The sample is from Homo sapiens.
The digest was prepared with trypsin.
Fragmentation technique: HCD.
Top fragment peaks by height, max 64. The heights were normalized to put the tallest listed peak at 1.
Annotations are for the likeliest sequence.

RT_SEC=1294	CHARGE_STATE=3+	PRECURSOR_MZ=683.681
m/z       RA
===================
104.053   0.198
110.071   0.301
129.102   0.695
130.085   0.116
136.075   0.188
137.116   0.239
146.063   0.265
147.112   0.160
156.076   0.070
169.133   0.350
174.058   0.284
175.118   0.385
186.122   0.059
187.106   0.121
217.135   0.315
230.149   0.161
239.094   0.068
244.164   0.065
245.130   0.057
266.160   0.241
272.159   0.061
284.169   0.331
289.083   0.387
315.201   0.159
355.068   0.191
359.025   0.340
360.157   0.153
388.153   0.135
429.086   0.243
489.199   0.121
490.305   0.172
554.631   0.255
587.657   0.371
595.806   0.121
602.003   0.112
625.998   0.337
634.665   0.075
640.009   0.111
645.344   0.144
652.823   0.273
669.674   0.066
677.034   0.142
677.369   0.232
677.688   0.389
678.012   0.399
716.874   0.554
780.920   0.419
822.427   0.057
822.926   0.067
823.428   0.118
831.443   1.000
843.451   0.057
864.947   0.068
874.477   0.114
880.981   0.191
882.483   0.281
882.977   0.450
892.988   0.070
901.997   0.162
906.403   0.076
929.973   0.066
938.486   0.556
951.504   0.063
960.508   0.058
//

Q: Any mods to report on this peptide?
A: Yes, the peptide has acetylation on the N-terminus.

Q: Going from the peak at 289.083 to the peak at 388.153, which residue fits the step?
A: The spacing comes out at 99.070. That corresponds to valine (V), residue mass 99.068.

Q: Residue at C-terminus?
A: Arginine (R)

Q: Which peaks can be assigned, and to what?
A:
ion	m/z
y14^2	831.443
y16^2	938.486
y12^2	716.874
y13^2	780.920
precursor-NH3^3	678.012
b2	289.083
y1	175.118
y15^3	587.657
y16^3	625.998
b1	174.058
y11^2	652.823
a1	146.063
y14^3	554.631
imm. M	104.053
y15^2	880.981
internal-TK	230.149
a3	360.157
b3	388.153
b4	489.199
y10^2	595.806
b14^2 M+1	823.428
y8	906.403
b14^2	822.926
y16-NH3^2	929.973
y14-H2O^2	822.427

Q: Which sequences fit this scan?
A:
#1 [Acetyl]-MDVTKKNKRDGTEVTER	very high